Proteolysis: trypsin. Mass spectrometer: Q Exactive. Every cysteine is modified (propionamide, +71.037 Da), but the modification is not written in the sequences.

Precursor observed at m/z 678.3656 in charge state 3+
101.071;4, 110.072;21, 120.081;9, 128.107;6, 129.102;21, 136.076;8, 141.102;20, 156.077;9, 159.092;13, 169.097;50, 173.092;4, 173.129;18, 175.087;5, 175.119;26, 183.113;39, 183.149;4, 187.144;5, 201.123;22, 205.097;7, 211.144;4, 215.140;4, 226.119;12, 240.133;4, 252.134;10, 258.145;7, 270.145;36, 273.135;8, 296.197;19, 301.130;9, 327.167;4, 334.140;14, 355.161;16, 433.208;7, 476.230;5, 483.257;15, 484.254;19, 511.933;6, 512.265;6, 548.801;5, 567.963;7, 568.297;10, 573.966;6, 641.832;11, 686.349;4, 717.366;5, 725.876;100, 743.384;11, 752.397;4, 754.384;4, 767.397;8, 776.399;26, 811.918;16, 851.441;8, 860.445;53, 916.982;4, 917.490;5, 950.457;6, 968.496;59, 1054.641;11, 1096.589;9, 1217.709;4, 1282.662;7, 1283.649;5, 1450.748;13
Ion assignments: 175.119 y1 | 476.230 y3 | 743.384 y6 | 968.496 y8 | 1096.589 y9 | 548.801 y9++ | 1282.662 y11 | 641.832 y11++ | 1450.748 y13 | 725.876 y13++ | 776.399 y14++ | 811.918 y15++ | 860.445 y16++ | 573.966 y16+++ | 916.982 y17++ | 201.123 b2 | 717.366 y13-NH3++ | 767.397 y14-H2O++ | 851.441 y16-H2O++ | 183.113 b2-H2O | 296.197 b3-H2O | 173.129 a2 | 141.102 internal-PA-CO | 169.097 internal-PA | 173.092 internal-AT | 183.149 internal-LP-CO | 187.144 internal-TL-CO | 211.144 internal-LP | 215.140 internal-TL | 226.119 internal-PQ | 240.133 internal-EK-H2O | 252.134 internal-PAT-H2O | 258.145 internal-EK | 270.145 internal-PAT | 327.167 internal-TPAG | 355.161 internal-PAGE | 483.257 internal-EKPQ | 101.071 Q immonium | 159.092 W immonium | 917.490 y17++ isotope
Potential peptides:
- VTLPATPAGEKPQGPLWDR [high]
Modifications: none | Theoretical neutral mass: 2032.0742 Da | Precursor error: +0.4 ppm | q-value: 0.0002 | Precursor neutral mass: 2032.075 Da